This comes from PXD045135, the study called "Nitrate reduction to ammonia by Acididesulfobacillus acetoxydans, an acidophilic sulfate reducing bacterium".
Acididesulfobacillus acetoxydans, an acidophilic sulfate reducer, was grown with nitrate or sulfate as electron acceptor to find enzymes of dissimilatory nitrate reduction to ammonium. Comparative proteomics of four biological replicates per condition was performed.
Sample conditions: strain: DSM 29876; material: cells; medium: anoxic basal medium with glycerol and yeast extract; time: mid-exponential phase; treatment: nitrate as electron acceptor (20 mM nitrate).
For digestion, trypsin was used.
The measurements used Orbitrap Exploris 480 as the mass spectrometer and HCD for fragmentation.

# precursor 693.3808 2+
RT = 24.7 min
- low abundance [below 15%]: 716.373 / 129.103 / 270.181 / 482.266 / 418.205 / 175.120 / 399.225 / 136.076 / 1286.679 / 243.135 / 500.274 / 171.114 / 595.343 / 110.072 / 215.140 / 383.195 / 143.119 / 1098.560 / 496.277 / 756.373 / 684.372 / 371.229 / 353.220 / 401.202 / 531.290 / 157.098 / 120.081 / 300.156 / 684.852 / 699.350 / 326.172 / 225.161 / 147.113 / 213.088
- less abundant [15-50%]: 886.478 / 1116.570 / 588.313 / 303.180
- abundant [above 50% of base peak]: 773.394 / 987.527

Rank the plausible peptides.
#1 VGIETLGQGIDGAR - very high

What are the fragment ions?
773.394  y8
987.527  y10
886.478  y9
1116.570  y11
588.313  y6
303.180  y3
716.373  y7
129.103  a2
270.181  b3
482.266  b5-H2O
418.205  y4
175.120  y1
399.225  b4
1286.679  y13
243.135  int. IE
500.274  b5
171.114  int. GI
595.343  b6-H2O
215.140  int. TL
143.119  int. GI-CO
1098.560  y11-H2O
756.373  y8-NH3
684.372  prec-H2O(2+)
371.229  a4
401.202  int. GIET
531.290  y5
157.098  b2
300.156  int. GIE
699.350  y7-NH3

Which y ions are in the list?
y1, y3, y4, y5, y6, y7, y8, y9, y10, y11 and y13.

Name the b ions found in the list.
b2, b3, b4 and b5.

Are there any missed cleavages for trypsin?
None present.